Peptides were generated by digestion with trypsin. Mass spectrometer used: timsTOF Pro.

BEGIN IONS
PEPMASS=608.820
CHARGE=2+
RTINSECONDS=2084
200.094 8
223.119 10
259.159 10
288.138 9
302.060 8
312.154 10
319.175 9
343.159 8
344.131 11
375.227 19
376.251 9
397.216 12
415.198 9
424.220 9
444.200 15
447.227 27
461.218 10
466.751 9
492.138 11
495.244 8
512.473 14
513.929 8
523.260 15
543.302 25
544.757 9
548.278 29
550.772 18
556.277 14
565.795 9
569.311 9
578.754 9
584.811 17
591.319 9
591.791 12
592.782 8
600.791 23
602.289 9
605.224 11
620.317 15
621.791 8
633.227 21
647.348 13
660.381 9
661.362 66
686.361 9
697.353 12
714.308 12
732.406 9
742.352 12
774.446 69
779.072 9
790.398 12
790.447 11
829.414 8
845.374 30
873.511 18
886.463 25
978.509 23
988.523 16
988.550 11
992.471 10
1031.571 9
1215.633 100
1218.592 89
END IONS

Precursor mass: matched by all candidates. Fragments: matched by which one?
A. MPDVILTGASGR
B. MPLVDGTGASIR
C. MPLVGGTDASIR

A
Number of matched b and y ions: 10 for A, 4 for B and 2 for C.

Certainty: confident, 99%
Interpreted peaks:
319.175 y3
447.227 y5
548.278 y6
661.362 y7
774.446 y8
873.511 y9
988.550 y10
543.302 y11^2
344.131 b3
556.277 b5
312.154 int PDV